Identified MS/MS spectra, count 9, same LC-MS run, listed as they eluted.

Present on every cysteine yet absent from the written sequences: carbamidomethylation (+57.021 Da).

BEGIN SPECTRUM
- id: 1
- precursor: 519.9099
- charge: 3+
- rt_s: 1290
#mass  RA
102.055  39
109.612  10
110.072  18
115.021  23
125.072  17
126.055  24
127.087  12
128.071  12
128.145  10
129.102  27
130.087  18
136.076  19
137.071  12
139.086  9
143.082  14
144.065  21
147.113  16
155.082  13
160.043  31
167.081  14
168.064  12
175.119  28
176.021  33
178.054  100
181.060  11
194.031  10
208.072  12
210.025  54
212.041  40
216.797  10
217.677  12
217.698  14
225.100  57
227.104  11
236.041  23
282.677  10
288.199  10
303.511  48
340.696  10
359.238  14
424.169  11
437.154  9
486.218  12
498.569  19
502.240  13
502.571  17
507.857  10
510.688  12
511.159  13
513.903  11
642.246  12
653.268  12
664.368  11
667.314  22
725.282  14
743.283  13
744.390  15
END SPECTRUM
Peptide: SHGSSDATATM[Oxidation]HAIR
Reliability: 99%
Molecular formula: C61H100N22O24S
Theoretical neutral mass: 1556.7002 Da
Error: +4.9 ppm
Bond coverage: 7 of 14
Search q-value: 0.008
Source protein: Phosphate acyltransferase (plsX, A0ABT6TI77)
Position in protein: 294-308
Peak labels:
225.100,b2
175.119,y1
667.314,y13^2
110.072,immonium H
744.390,y6
359.238,y3
725.282,b8-18
743.283,b8
642.246,b7
513.903,precursor-18^3
288.199,y2

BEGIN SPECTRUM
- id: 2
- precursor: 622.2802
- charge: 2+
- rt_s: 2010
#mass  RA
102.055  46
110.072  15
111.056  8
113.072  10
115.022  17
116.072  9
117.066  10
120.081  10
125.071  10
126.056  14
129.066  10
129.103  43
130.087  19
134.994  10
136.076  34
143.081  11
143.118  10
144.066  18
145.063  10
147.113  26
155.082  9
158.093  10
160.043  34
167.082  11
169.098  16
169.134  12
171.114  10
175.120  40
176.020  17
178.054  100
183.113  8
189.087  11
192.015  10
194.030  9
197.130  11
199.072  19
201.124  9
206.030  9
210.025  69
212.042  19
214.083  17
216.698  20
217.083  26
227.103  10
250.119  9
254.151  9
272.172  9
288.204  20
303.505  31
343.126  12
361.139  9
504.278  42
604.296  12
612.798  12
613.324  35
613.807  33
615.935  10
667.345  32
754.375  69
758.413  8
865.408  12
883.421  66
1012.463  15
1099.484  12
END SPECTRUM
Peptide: GSSEESYSELR
Reliability: 99%
Molecular formula: C50H78N14O23
Theoretical neutral mass: 1242.5364 Da
Error: +7.6 ppm
Bond coverage: 8 of 10
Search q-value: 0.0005
Source protein: Probable transcriptional regulatory protein KB449_13585 (KB449_13585, A0ABT6TJH1)
Position in protein: 73-83
Peak labels:
754.375,y6
883.421,y7
102.055,immonium E
504.278,y4
175.120,y1
136.076,immonium Y
667.345,y5
288.204,y2
214.083,b3-18
1012.463,y8
343.126,b4-18
1099.484,y9
865.408,y7-18
158.093,y1-17
117.066,a2
145.063,b2
361.139,b4

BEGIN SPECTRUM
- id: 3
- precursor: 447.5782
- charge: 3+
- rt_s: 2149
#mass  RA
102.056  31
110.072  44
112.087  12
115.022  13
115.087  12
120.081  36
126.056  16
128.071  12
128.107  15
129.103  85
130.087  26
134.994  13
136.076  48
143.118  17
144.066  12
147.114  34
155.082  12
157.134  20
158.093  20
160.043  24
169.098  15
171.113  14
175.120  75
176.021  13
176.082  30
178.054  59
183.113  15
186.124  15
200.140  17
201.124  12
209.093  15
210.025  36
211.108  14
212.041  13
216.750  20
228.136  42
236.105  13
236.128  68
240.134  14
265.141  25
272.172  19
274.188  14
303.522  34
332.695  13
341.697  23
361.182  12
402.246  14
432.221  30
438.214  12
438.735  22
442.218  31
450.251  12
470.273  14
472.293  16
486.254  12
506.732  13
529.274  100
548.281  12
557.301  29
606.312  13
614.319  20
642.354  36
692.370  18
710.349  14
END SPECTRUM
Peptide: LNVDEKLPAGER
Reliability: 99%
Molecular formula: C57H97N17O20
Theoretical neutral mass: 1339.7096 Da
Error: +2.4 ppm
Bond coverage: 8 of 11
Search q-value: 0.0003
Source protein: Conserved virulence factor C family protein (KB449_04070, A0ABT6TBS9)
Position in protein: 17-28
Peak labels:
529.274,y5
175.120,y1
228.136,b2
642.354,y6
102.056,immonium E
432.221,y4
557.301,y10^2
265.141,y5^2
614.319,y11^2
158.093,y1-17
200.140,a2
211.108,b2-17
486.254,int(DEKL)
361.182,y3
450.251,y8^2
112.087,immonium R-17

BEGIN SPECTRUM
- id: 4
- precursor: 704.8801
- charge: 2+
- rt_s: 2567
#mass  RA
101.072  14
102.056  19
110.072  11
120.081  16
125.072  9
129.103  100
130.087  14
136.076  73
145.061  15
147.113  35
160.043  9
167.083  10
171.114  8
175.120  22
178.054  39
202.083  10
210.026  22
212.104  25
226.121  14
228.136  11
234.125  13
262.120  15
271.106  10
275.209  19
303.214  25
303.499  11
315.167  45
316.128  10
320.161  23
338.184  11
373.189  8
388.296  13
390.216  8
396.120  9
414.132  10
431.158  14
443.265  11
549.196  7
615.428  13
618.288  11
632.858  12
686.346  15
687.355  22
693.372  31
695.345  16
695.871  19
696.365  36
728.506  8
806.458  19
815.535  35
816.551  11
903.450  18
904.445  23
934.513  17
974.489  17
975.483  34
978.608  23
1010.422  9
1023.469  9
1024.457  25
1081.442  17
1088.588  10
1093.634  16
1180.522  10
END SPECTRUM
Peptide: SGGNDYSINILKK
Reliability: 99%
Molecular formula: C61H101N17O21
Theoretical neutral mass: 1407.7358 Da
Error: +7.0 ppm
Bond coverage: 10 of 12
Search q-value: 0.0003
Source protein: Oligopeptidase F (pepF, A0ABT6TJ53)
Position in protein: 555-567
Peak labels:
129.103,y1-18
136.076,immonium Y
315.167,int(SIN)
696.365,precursor-17^2
147.113,y1
815.535,y7
978.608,y8
275.209,y2
695.871,precursor-18^2
1093.634,y9
145.061,b2
431.158,b5
130.087,y1-17
388.296,y3
615.428,y5
632.858,y11^2
414.132,b5-17
202.083,b3
316.128,b4
728.506,y6

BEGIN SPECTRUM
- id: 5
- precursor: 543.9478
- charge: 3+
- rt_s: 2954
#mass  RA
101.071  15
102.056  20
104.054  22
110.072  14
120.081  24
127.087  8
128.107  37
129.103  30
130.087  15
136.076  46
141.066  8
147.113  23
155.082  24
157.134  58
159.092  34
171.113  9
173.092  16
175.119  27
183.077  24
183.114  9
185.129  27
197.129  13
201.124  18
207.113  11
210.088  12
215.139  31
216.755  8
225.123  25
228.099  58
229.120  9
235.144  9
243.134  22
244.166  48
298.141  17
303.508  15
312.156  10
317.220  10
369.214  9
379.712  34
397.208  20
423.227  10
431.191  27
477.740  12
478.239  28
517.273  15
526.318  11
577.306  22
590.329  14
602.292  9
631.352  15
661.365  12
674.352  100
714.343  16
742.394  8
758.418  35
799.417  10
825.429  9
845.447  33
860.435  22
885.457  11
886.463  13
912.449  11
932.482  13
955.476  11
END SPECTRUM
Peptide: ALELYQDMYLKDK
Reliability: 90%
Molecular formula: C74H116N16O23S
Theoretical neutral mass: 1628.8120 Da
Error: +5.9 ppm
Bond coverage: 5 of 12
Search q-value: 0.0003
Source protein: Sugar ABC transporter substrate-binding protein (KB449_30945, A0ABT6TSU7)
Position in protein: 265-277
Peak labels:
157.134,a2
136.076,immonium Y
129.103,y1-18
185.129,b2
147.113,y1
104.054,immonium M
102.056,immonium E
714.343,y11-18^2
130.087,y1-17
101.071,immonium Q
590.329,b5
912.449,y7
602.292,y9^2

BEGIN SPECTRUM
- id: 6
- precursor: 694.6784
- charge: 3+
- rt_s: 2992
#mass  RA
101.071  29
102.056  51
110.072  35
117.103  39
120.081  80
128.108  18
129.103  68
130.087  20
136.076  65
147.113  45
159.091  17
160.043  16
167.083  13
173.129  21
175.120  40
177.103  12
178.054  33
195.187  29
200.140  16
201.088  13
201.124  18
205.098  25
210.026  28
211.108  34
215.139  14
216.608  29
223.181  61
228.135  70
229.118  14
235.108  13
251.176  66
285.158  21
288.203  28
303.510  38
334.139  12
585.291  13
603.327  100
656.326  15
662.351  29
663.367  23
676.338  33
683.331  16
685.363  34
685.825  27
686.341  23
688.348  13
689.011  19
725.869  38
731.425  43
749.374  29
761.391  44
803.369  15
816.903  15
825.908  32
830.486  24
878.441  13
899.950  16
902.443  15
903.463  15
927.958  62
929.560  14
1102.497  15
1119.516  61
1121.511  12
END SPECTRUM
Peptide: VQGFEAGADDYVVKPFSPR
Reliability: 90%
Molecular formula: C95H140N24O29
Theoretical neutral mass: 2081.0218 Da
Error: -4.0 ppm
Bond coverage: 10 of 18
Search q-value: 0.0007
Source protein: Response regulator transcription factor (KB449_10745, A0ABT6THM3)
Position in protein: 92-110
Peak labels:
603.327,y5
120.081,immonium F
228.135,b2
136.076,immonium Y
927.958,y17^2
102.056,immonium E
761.391,y14^2
731.425,y6
175.120,y1
725.869,y13^2
211.108,b2-17
825.908,y15^2
101.071,immonium Q
830.486,y7
285.158,b3
689.011,precursor-17^3
200.140,a2
816.903,y15-18^2
929.560,y8
334.139,int(GFE)

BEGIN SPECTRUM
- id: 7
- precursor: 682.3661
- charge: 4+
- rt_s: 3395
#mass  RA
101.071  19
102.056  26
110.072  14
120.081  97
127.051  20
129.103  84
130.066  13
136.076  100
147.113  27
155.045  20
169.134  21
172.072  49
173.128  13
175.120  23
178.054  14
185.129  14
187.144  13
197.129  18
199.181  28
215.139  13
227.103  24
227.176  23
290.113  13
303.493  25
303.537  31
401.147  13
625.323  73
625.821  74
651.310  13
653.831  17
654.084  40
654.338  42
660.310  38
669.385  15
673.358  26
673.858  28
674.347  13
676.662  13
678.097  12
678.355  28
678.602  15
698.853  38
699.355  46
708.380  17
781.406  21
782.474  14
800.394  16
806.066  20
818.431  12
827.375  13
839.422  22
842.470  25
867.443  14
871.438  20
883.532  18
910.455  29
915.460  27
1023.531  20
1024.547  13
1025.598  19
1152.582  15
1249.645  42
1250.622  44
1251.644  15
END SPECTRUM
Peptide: GNYTLGLKEQLIFPEIEYDKIDK
Reliability: 90%
Molecular formula: C126H196N28O39
Theoretical neutral mass: 2725.4214 Da
Error: +5.1 ppm
Bond coverage: 8 of 22
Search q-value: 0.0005
Peak labels:
136.076,immonium Y
120.081,immonium F
129.103,y1-18
625.821,y10^2 13C
625.323,y10^2
172.072,b2
699.355,y11^2 13C
1249.645,y10
698.853,y11^2
910.455,y7
147.113,y1
102.056,immonium E
781.406,y6
155.045,b2-17
1023.531,y8
101.071,immonium Q
1152.582,y9
867.443,y14-17^2
678.097,precursor-17^4

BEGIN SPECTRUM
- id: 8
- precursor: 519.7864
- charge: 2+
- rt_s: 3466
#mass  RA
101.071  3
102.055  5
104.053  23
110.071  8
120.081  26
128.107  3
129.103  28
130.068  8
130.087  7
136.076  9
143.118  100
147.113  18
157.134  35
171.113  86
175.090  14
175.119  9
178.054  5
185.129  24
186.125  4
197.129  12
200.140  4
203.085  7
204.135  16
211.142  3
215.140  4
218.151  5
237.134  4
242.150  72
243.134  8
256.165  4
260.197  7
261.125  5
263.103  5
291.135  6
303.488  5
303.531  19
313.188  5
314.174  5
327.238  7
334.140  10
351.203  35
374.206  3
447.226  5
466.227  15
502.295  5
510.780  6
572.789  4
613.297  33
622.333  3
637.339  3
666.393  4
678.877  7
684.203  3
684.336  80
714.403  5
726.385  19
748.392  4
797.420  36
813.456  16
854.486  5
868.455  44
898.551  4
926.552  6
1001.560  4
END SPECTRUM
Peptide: GLALAFDFGK
Reliability: 99%
Molecular formula: C50H75N11O13
Theoretical neutral mass: 1037.5546 Da
Error: +3.5 ppm
Bond coverage: 8 of 9
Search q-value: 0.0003
Source protein: SGNH/GDSL hydrolase family protein (KB449_17740, A0ABT6TLL5)
Position in protein: 292-301
Peak labels:
143.118,a2
171.113,b2
684.336,y6
242.150,b3
868.455,y8
797.420,y7
157.134,int(LA-28)
351.203,y3
613.297,y5
129.103,y1-18
120.081,immonium F
185.129,int(LA)
147.113,y1
204.135,y2
466.227,y4
334.140,int(AFD)
130.087,y1-17
510.780,precursor-18^2
263.103,int(FD)
447.226,int(LAFD)
256.165,int(ALA)
186.125,y2-18

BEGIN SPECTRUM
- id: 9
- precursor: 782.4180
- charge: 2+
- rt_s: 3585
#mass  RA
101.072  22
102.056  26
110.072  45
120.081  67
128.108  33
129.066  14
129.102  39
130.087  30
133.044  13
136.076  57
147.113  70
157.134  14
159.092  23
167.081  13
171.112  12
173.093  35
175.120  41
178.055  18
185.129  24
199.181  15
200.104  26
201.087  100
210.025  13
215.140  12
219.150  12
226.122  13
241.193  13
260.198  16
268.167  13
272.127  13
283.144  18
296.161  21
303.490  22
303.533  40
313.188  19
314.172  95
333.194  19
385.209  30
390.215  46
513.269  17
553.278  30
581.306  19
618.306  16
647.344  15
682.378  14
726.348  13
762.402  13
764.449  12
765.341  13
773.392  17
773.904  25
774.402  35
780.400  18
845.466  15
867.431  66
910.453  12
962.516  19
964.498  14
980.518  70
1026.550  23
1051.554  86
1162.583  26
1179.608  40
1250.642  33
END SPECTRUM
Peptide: AELAQALSNLYGWK
Reliability: 99%
Molecular formula: C72H110N18O21
Theoretical neutral mass: 1562.8093 Da
Error: +7.8 ppm
Bond coverage: 11 of 13
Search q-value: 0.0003
Source protein: S-layer homology domain-containing protein (KB449_32335, A0ABT6TS36)
Position in protein: 1176-1189
Peak labels:
201.087,b2
314.172,b3
1051.554,y9
147.113,y1
980.518,y8
867.431,y7
136.076,immonium Y
390.215,y3
1179.608,y10
129.102,y1-18
173.093,a2
774.402,precursor-17^2 13C
1250.642,y11
385.209,b4
130.087,y1-17
553.278,y4
102.056,immonium E
200.104,int(AQ)
1162.583,y10-17
773.904,precursor-17^2
185.129,int(LA)
159.092,immonium W
101.072,immonium Q
296.161,b3-18
333.194,y2
581.306,y10-18^2
313.188,int(LAQ)
962.516,y8-18
780.400,y6
513.269,b5
682.378,y12^2
157.134,int(LA-28)

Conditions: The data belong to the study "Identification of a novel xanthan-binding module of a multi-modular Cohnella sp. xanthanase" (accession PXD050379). Sample source (organism): Cohnella sp. Experimental condition: strain: 56 VKM B-36720; genome: JAZDQE000000000; material: culture supernatant (secretome); extract: in-gel tryptic digest. The protease used was trypsin. The instrument was Q Exactive HF, and the fragmentation method was HCD.